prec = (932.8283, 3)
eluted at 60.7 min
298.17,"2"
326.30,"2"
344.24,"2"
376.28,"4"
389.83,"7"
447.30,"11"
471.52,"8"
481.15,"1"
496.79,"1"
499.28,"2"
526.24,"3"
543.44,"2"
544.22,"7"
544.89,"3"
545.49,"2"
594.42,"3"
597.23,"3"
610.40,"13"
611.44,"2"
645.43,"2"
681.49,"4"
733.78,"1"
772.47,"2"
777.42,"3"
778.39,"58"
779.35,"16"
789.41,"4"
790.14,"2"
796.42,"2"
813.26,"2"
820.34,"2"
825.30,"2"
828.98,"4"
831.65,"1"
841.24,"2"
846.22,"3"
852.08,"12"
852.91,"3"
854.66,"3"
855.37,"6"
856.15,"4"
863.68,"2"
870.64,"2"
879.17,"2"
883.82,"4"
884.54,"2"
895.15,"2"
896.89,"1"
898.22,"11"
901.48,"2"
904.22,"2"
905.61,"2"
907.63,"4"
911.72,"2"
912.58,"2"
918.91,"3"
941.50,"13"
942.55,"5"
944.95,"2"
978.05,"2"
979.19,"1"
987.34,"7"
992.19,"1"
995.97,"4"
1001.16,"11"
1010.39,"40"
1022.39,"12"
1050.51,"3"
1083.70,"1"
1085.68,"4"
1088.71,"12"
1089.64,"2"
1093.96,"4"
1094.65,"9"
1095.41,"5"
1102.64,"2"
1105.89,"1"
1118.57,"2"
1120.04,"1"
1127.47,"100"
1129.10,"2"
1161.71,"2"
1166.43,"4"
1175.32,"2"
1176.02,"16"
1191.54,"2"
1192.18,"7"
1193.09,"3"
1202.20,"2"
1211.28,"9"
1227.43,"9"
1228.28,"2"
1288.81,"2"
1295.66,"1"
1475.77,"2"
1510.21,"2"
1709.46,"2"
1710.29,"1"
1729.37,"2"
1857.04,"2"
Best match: TELAEPIAIRPTSETVM(ox)YPAYAK(tmt) 0.99
PTMs: oxidation on M17 and a TMT 6/10/11-plex tag on K23 | Formula: C123[13C]4H203N28[15N]O39S | Theoretical neutral mass: 2795.4618 Da | Precursor mass error: +0.4 ppm | Share of listed intensity explained: 67% | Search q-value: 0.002 | Stretches of unproven order: T1-L3, A4-E5, P6-I7, A8-R10, P11-E14, P19-A20
What each peak is: 376.28 -> y1 +K(tmt), 447.30 -> y2 +A, 610.40 -> y3 +Y, 778.39 -> y5 +PA, 389.83 -> y5^2+, 941.50 -> y6 +Y, 471.52 -> y6^2+, 1088.71 -> y7 +M(ox), 544.89 -> y7^2+, 594.42 -> y8^2+ +V, 1288.81 -> y9 +T, 852.08 -> y13^2+, 1022.39 -> y16^2+ +AIR, 1127.47 -> y18^2+ +PI, 1227.43 -> y20^2+ +AE, 544.22 -> b5, 1094.65 -> b10, 1010.39 -> b18^2+, 1093.96 -> b20^2+ +PA, 1176.02 -> b21^2+ +Y, 1211.28 -> b22^2+ +A, 526.24 -> b5-H2O, 1001.16 -> b18-H2O^2+, 611.44 -> y3 isotope, 779.35 -> y5 isotope, 942.55 -> y6 isotope, 1089.64 -> y7 isotope

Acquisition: Organisms in this study: Homo sapiens and Mus musculus. Digestion enzyme: trypsin. The spectra were recorded with CID fragmentation. Expect fragment mass errors of up to 0.5 m/z.